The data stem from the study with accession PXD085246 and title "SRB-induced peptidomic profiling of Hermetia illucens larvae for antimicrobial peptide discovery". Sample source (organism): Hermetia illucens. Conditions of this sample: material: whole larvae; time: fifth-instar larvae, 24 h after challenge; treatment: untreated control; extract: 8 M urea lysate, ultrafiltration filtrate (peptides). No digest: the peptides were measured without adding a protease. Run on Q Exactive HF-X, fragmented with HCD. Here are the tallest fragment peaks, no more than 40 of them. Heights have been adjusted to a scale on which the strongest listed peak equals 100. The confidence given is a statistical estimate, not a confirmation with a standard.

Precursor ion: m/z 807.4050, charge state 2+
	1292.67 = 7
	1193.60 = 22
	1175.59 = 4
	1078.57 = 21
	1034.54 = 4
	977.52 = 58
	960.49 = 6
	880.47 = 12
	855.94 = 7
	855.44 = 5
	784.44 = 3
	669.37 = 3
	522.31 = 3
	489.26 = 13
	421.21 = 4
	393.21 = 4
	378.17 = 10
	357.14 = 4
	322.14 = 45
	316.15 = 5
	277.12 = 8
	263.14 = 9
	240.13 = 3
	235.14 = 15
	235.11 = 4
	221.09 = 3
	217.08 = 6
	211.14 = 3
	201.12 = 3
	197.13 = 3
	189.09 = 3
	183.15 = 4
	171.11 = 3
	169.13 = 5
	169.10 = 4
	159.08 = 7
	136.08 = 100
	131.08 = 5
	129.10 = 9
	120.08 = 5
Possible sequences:
1. SAYVDTPPNFRSIF, probability 99%
Formula: C75H108N18O22; Mass error: +4.3 ppm; Share of listed intensity explained: 83%; Backbone bonds with an ion: 8 of 13; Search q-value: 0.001; Source protein: Myofilin (HERILL_LOCUS15006, A0A7R8V4S6); Species: Hermetia illucens; Precursor neutral mass: 1612.795 Da
Fragment matches: 120.08 [Imm-F] | 131.08 [a2] | 136.08 [Imm-Y] | 159.08 [b2] | 189.09 [internal DT-CO] | 201.12 [internal SI] | 217.08 [internal DT] | 235.11 [internal AY] | 235.14 [internal YV-CO] | 263.14 [internal YV] | 316.15 [internal VDT] | 322.14 [b3] | 378.17 [internal YVD] | 421.21 [b4] | 489.26 [y8++] | 522.31 [y4] | 669.37 [y5] | 880.47 [y7] | 960.49 [y8-NH3] | 977.52 [y8] | 1078.57 [y9] | 1175.59 [y10-H2O] | 1193.60 [y10] | 1292.67 [y11]